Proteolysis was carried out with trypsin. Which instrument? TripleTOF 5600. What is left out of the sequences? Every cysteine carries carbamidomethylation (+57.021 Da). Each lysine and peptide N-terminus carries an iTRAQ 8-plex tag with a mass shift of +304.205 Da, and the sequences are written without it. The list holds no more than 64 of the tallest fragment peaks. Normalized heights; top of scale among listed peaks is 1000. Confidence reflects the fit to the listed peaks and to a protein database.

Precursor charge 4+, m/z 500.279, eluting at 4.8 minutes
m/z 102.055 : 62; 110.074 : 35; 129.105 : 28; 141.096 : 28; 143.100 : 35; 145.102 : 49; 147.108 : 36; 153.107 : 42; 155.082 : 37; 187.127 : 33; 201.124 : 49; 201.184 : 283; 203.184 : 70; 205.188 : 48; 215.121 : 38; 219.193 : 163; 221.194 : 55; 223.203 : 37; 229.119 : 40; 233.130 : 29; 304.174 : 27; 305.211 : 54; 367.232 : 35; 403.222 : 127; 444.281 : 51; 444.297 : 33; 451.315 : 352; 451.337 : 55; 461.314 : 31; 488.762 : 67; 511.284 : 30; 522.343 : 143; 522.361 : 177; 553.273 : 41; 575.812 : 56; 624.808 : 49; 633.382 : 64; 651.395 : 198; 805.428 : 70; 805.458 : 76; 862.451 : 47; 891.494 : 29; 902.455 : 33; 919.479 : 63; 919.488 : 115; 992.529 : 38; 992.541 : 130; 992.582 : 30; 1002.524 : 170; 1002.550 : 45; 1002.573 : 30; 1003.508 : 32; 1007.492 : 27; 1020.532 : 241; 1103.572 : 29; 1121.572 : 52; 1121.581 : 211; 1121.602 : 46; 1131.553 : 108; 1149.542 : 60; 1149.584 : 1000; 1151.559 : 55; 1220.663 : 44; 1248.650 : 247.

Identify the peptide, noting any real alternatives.
RTQDGGTEVVEAK - very strong

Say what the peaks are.
102.06 imm(E); 201.12 int EV-CO; 229.12 int EV; 305.21 intact tag; 403.22 b4++; 451.32 y1; 461.31 b1; 522.36 y2; 633.38 y3-H2O; 651.40 y3; 805.46 b4; 891.49 a6; 902.46 b6-NH3; 919.49 b6; 992.54 a7; 1002.52 b7-H2O; 1003.51 b7-NH3; 1020.53 b7; 1121.58 a8; 1131.55 b8-H2O; 1149.58 b8; 1248.65 b9